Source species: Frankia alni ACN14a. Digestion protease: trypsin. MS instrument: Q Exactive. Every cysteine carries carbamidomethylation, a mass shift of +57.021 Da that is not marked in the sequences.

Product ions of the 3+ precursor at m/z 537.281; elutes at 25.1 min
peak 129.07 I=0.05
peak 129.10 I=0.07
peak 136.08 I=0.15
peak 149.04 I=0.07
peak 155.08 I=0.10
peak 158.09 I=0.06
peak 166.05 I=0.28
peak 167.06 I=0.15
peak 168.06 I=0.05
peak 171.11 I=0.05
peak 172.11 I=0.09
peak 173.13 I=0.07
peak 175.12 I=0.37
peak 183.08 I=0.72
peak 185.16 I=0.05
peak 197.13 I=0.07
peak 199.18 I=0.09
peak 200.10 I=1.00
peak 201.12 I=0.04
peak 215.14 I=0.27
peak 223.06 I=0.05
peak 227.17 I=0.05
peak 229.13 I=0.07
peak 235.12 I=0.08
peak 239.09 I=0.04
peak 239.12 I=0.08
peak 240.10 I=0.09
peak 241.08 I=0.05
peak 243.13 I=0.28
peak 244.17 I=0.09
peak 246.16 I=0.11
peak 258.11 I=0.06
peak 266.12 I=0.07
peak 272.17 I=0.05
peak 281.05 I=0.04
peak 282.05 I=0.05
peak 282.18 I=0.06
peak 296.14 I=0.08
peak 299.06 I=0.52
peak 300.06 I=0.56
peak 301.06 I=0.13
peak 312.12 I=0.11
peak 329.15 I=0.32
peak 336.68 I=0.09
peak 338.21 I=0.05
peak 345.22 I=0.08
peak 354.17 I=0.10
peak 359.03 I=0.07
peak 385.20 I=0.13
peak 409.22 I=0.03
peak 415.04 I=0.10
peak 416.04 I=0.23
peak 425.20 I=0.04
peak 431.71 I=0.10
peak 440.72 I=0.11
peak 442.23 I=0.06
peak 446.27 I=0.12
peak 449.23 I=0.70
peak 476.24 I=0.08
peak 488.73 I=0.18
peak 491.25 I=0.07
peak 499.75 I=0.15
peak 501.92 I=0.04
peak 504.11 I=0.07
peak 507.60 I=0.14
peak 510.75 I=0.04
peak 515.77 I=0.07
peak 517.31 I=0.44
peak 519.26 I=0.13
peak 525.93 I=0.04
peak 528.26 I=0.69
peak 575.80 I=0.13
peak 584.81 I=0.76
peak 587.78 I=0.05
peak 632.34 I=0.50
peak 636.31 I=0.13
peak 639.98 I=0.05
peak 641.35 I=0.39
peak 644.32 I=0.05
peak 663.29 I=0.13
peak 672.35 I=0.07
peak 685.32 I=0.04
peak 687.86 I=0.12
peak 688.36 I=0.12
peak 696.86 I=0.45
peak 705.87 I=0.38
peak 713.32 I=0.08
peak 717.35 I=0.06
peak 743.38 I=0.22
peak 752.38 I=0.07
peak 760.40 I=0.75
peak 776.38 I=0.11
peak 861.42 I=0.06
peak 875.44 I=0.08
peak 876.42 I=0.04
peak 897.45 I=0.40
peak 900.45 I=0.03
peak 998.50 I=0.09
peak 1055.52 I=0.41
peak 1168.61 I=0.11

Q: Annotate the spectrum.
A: 175.12 (y1); 246.16 (y2); 345.22 (y3); 446.27 (y4); 517.31 (y5); 632.34 (y6); 760.40 (y7); 897.45 (y8); 449.23 (y8++); 998.50 (y9); 499.75 (y9++); 1055.52 (y10); 528.26 (y10++); 1168.61 (y11); 584.81 (y11++); 641.35 (y12++); 705.87 (y13++); 200.10 (b2); 329.15 (b3); 442.23 (b4); 158.09 (y1-NH3); 229.13 (y2-NH3); 519.26 (y10-H2O++); 575.80 (y11-H2O++); 696.86 (y13-H2O++); 183.08 (b2-NH3); 312.12 (b3-NH3); 425.20 (b4-NH3); 172.11 (a2); 171.11 (int(LG)); 173.13 (int(TV-CO)); 199.18 (int(LL-CO)); 201.12 (int(TV)); 215.14 (int(EL-CO)); 227.17 (int(LL)); 240.10 (int(QE-H2O)); 243.13 (int(EL)); 258.11 (int(QE)); 266.12 (int(HQ)); 296.14 (int(GTH)); 409.22 (int(LGTH))

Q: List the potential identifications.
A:
- AQELLGTHQDATVAR | 99%